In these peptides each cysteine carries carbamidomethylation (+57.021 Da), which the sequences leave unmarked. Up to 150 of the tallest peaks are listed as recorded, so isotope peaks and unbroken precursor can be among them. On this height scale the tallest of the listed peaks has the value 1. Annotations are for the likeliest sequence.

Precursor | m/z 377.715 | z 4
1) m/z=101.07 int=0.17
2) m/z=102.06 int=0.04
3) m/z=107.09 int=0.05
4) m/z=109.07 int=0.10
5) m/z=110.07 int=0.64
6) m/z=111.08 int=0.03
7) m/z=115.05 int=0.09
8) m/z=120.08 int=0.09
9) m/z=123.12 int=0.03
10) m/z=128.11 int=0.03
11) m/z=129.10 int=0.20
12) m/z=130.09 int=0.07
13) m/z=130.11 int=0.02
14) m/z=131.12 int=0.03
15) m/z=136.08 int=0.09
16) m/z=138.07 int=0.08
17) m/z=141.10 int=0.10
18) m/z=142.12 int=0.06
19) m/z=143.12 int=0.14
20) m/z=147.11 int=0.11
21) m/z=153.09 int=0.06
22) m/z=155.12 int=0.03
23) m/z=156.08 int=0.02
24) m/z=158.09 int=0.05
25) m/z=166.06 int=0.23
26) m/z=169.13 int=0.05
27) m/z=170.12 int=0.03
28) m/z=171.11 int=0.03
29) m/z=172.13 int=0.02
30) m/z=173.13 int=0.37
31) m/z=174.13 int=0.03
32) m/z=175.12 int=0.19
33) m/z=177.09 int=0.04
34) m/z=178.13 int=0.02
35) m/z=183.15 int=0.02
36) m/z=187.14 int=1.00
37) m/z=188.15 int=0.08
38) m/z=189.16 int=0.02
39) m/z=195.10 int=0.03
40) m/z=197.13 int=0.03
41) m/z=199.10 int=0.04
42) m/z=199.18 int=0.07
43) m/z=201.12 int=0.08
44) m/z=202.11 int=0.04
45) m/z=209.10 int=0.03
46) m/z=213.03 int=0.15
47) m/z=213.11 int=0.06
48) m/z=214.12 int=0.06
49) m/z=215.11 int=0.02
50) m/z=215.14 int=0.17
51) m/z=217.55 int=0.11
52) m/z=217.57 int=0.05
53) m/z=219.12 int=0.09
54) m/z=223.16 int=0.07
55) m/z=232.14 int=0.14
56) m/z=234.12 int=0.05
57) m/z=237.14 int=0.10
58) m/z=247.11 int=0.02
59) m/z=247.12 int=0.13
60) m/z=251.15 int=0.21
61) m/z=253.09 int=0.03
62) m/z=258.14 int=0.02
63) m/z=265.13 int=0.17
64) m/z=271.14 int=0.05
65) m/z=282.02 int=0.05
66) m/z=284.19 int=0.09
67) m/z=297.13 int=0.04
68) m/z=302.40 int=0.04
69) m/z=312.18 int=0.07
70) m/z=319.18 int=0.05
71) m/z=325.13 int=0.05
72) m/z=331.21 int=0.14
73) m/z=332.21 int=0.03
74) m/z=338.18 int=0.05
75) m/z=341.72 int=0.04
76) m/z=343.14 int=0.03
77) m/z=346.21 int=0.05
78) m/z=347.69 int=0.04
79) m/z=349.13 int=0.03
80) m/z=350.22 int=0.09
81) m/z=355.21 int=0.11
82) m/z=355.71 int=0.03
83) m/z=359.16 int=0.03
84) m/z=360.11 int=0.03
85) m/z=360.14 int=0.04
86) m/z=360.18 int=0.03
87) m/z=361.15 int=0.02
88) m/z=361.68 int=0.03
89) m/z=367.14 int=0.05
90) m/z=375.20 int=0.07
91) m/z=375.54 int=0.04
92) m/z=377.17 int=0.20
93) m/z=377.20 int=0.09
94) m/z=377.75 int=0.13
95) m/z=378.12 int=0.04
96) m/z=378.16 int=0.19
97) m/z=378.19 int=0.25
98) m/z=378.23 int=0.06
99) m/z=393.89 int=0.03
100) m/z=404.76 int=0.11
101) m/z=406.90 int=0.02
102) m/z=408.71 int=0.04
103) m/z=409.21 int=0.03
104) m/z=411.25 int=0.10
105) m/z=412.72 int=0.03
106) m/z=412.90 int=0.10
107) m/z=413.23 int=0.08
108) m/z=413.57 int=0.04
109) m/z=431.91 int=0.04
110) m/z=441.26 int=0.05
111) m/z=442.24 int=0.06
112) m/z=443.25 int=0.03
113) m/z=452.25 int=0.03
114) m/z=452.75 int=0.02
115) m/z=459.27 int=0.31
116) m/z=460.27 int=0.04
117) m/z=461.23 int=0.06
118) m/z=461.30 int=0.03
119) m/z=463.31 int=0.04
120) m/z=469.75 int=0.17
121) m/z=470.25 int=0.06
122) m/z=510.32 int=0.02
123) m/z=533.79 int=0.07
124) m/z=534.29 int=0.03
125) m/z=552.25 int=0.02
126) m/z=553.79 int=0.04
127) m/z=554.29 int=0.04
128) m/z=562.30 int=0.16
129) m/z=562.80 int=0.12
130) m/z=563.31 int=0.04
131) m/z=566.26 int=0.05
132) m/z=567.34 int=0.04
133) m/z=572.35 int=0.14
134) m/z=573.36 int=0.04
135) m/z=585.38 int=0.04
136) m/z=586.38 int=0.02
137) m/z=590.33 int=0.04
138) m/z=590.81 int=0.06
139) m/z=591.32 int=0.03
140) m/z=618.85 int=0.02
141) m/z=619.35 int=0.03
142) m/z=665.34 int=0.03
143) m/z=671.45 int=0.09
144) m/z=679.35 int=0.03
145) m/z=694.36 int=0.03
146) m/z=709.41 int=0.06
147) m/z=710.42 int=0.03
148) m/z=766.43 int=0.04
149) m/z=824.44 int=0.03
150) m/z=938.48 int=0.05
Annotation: 175.12 y(1) | 232.14 y(2) | 331.21 y(3) | 459.27 y(4) | 572.35 y(5) | 709.41 y(6) | 355.21 y(6)++ | 824.44 y(7) | 412.72 y(7)++ | 938.48 y(8) | 469.75 y(8)++ | 590.81 y(9)++ | 431.91 y(10)+++ | 215.14 b(2) | 158.09 y(1)-NH3 | 215.11 y(2)-NH3 | 441.26 y(4)-H2O | 442.24 y(4)-NH3 | 461.23 y(8)-NH3++ | 197.13 b(2)-H2O | 187.14 a(2) | 367.14 NDH internal | 101.07 Q immonium | 110.07 H immonium | 111.08 H immonium M+1 | 188.15 a(2) M+1 | 332.21 y(3) M+1 | 355.71 y(6)++ M+1 | 443.25 y(4)-NH3 M+1 | 460.27 y(4) M+1 | 470.25 y(8)++ M+1 | 573.36 y(5) M+1 | 591.32 y(9)++ M+1 | 710.42 y(6) M+1
Proposed peptides:
  TLLK[GG]NDHIQVGR (confidence 99%)
Modified residues: a diglycine remnant of ubiquitin on K4
Formula: C64H110N22O20
Calculated mass: 1506.8267 Da
Bonds covered: 10 of 11
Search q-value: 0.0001
From protein: DnaJ homolog subfamily C member 10 (DNAJC10, Q8IXB1)
Position in protein: 389-400
Protein's organism: Homo sapiens
Likely interfering peptide: TVEYLHAQGVVHR (4+, m/z 377.95): 201.12 b(2) | 312.18 y(2) | 411.25 y(3) | 510.32 y(4) | 567.34 y(5) | 766.43 y(7)

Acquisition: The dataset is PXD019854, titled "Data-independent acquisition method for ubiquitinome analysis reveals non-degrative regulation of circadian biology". Sample organism: Homo sapiens. Experimental condition: strain: U2OS; material: cells; treatment: MG132 (proteasome inhibitor); dose: 10 µM; time: 4 h; medium: DMEM with 10% fetal bovine serum; extract: diGly (K-ε-GG) antibody enrichment; fraction: pool P2. The digestion used trypsin. Instrument: Q Exactive, HCD.